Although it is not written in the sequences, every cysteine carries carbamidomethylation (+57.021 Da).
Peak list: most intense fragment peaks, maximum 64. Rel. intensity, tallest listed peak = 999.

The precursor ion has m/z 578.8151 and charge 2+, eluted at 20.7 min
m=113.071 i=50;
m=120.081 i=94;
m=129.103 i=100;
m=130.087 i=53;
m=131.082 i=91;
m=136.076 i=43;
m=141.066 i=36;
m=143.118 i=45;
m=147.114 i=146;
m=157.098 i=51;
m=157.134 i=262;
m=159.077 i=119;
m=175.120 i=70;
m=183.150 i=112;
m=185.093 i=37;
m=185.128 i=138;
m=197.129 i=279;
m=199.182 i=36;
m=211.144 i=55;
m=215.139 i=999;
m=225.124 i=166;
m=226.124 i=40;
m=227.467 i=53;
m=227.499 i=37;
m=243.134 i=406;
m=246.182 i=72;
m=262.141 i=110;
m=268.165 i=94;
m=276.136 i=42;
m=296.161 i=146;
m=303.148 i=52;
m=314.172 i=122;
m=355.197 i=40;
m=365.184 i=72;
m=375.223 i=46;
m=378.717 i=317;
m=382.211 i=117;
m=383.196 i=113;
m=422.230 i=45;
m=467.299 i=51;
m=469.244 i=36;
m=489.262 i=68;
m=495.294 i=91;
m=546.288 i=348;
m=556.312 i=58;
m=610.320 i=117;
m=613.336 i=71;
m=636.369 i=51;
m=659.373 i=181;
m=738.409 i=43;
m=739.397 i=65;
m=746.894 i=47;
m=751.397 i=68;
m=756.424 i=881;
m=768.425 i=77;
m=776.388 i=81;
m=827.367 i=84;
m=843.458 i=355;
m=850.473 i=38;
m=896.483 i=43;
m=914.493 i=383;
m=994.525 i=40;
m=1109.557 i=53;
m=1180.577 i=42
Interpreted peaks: y1 +K = 147.114 | y2 +D = 262.141 | y3 +I = 375.223 | y4 +N = 489.262 | y5 +G = 546.288 | y6 +L = 659.373 | y7 +P = 756.424 | y7^2 = 378.717 | y8 +S = 843.458 | y8^2 = 422.230 | y9 +A = 914.493 | b2 +EL = 243.134 | b3 +A = 314.172 | y1-18 = 129.103 | y1-17 = 130.087 | y7-18 = 738.409 | y7-17 = 739.397 | y9-18 = 896.483 | b2-18 = 225.124 | b3-18 = 296.161 | b4-18 = 383.196 | a2 = 215.139 | int. AS-28 = 131.082 | int. AS-18 = 141.066 | int. SP-28 = 157.098 | int. LA-28 = 157.134 | int. AS = 159.077 | int. PL-28 = 183.150 | int. SP = 185.093 | int. LA = 185.128 | int. PL = 211.144 | int. PLG = 268.165 | int. SPLG = 355.197 | int. PLGN = 382.211 | int. PLGNI = 495.294 | int. PLGNID = 610.320
Candidates:
- ELASPLGNIDK [confident, 99%]
Modifications: none
Intensity explained: 78%
Cleavages seen: 9 of 10
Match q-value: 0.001
Order not fixed by the main ion series: E1-L2

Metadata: Protease: trypsin. The spectra come from Q Exactive HF, and fragmentation was by HCD.